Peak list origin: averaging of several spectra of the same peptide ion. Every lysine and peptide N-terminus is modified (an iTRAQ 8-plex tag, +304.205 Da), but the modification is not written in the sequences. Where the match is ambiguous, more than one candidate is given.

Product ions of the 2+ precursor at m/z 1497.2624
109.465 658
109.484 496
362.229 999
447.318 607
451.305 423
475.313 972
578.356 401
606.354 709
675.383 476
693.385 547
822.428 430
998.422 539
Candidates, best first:
  GLMSFPLDGNNSTDFIEDWVK | fairly high, 90%
Calculated mass: 2992.5102 Da
Matched intensity: 77%
Peaks accounted for: 451.305: y1; 362.229: b1; 475.313: b2; 606.354: b3; 693.385: b4; 675.383: b4-H2O; 822.428: b5-H2O; 447.318: a2; 578.356: a3

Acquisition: The specimen is from Arabidopsis thaliana. Fragmentation was done with HCD.